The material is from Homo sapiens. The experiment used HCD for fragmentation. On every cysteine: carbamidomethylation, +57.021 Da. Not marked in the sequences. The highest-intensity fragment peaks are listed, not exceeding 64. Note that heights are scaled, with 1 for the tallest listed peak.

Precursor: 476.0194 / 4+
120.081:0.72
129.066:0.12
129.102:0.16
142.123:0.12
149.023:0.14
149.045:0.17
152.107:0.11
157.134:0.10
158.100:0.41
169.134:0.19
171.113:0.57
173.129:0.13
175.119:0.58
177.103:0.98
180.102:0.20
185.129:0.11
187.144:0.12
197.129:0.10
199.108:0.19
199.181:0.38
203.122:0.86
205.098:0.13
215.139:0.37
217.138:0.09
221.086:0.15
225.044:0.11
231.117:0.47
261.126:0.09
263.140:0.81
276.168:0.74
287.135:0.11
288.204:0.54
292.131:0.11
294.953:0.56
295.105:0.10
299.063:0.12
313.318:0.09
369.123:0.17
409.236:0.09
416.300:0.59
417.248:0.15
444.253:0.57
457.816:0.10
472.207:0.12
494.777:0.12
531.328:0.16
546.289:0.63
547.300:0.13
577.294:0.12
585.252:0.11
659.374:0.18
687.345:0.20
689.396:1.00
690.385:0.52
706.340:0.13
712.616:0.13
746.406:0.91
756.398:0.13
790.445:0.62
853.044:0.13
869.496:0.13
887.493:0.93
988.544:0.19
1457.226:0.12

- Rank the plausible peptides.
  MVLGSQALLTPTSADKLR
Confidence in the match: high, 99%

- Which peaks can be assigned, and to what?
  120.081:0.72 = unknown
129.066:0.12 = unknown
129.102:0.16 = unknown
142.123:0.12 = unknown
149.023:0.14 = unknown
149.045:0.17 = unknown
152.107:0.11 = unknown
157.134:0.10 = unknown
158.100:0.41 = unknown
169.134:0.19 = unknown
171.113:0.57 = unknown
173.129:0.13 = unknown
175.119:0.58 = y1
177.103:0.98 = unknown
180.102:0.20 = unknown
185.129:0.11 = unknown
187.144:0.12 = unknown
197.129:0.10 = unknown
199.108:0.19 = unknown
199.181:0.38 = unknown
203.122:0.86 = a2
205.098:0.13 = unknown
215.139:0.37 = unknown
217.138:0.09 = unknown
221.086:0.15 = unknown
225.044:0.11 = unknown
231.117:0.47 = b2
261.126:0.09 = unknown
263.140:0.81 = unknown
276.168:0.74 = unknown
287.135:0.11 = internal SQA
288.204:0.54 = y2
292.131:0.11 = unknown
294.953:0.56 = unknown
295.105:0.10 = unknown
299.063:0.12 = unknown
313.318:0.09 = unknown
369.123:0.17 = unknown
409.236:0.09 = unknown
416.300:0.59 = y3
417.248:0.15 = unknown
444.253:0.57 = y8^2
457.816:0.10 = unknown
472.207:0.12 = internal PTSAD
494.777:0.12 = y9^2
531.328:0.16 = y4
546.289:0.63 = unknown
547.300:0.13 = unknown
577.294:0.12 = unknown
585.252:0.11 = unknown
659.374:0.18 = unknown
687.345:0.20 = b7
689.396:1.00 = y6
690.385:0.52 = unknown
706.340:0.13 = unknown
712.616:0.13 = unknown
746.406:0.91 = unknown
756.398:0.13 = unknown
790.445:0.62 = y7
853.044:0.13 = unknown
869.496:0.13 = y8-H2O
887.493:0.93 = y8
988.544:0.19 = y9
1457.226:0.12 = unknown

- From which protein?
  2-hydroxyacyl-CoA lyase 2 (ILVBL, A1L0T0), residues 288 to 305.

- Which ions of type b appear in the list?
  b2 and b7.

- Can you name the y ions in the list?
  y1, y2, y3, y4, y6, y7, y8 and y9.

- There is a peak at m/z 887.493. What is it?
  Assignment for m/z 887.493: y8, i.e. the last 8 residues (PTSADKLR), charge 1+.